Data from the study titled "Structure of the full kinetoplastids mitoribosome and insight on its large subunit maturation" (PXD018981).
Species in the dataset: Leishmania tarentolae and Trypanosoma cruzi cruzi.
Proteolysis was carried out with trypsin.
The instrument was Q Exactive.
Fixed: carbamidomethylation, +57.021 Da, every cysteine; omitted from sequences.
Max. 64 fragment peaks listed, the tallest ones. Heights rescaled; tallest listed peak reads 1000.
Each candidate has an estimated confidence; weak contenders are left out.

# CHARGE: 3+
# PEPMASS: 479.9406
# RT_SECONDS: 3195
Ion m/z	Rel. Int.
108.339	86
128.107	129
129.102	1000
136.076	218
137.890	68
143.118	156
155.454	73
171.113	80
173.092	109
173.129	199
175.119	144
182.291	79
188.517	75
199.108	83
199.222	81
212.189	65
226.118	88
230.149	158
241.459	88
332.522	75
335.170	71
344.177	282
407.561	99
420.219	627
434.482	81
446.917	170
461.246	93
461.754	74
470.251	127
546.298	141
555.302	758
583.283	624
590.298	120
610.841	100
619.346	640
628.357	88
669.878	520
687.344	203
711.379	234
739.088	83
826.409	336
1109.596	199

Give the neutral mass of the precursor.
1436.800 Da [(m/z − 1.00728) × 3].

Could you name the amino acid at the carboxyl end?
Arginine (R)

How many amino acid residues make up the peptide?
It contains 13 residues.

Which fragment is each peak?
y1 = 175.119, y4 = 420.219, y5 = 583.283, y6 = 711.379, y7 = 826.409, y8²⁺ = 470.251, y10 = 1109.596, y10²⁺ = 555.302, y11²⁺ = 619.346, y12²⁺ = 669.878, y12³⁺ = 446.917, y8-H2O²⁺ = 461.246, y10-H2O²⁺ = 546.298, y11-NH3²⁺ = 610.841, a2 = 173.129, int. GL-CO = 143.118, int. GL = 171.113, int. TK = 230.149, Imm-Y = 136.076

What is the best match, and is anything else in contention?
1. VTKGLLDKYGTSR | near certain